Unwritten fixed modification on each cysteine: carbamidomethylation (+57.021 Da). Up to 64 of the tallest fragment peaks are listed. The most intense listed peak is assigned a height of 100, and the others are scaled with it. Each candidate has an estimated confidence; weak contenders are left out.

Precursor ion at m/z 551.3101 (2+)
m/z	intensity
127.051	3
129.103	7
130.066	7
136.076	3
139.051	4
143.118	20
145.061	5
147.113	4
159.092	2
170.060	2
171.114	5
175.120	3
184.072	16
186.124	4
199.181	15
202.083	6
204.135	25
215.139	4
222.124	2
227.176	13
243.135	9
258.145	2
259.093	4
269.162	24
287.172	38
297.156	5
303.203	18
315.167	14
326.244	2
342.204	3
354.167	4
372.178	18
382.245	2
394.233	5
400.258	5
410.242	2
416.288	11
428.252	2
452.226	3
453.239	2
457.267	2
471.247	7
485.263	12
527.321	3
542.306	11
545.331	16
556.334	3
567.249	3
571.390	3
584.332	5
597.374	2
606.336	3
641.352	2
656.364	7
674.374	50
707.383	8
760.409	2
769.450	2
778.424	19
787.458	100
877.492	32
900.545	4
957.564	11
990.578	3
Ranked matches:
1. GSGIIEELVGK, probability 99%
Mods: none; Calculated monoisotopic mass: 1100.6077 Da; Mass error: -1.9 ppm; Intensity explained: 77%; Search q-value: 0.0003; Residues whose order the peaks leave open: G1-S2
Annotated peaks: 127.051 b2-H2O; 129.103 y1-H2O; 143.118 GI-CO internal; 145.061 b2; 147.113 y1; 171.114 GI internal; 184.072 b3-H2O; 186.124 y2-H2O; 199.181 II-CO internal; 202.083 b3; 204.135 y2; 215.139 IE-CO internal; 227.176 II internal; 243.135 IE internal; 258.145 SGI internal; 259.093 EE internal; 287.172 a4; 297.156 b4-H2O; 303.203 y3; 315.167 b4; 342.204 ELV internal; 354.167 IEE-H2O internal; 372.178 IEE internal; 394.233 y7++; 400.258 a5; 410.242 b5-H2O; 416.288 y4; 428.252 b5; 471.247 EELV internal; 485.263 IIEE internal; 527.321 y5-H2O; 542.306 precursor-H2O++; 545.331 y5; 656.364 y6-H2O; 674.374 y6; 769.450 y7-H2O; 787.458 y7; 900.545 y8; 957.564 y9

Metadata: Proteolysis: trypsin. Peptides were fragmented with HCD and the spectra were recorded on Q Exactive.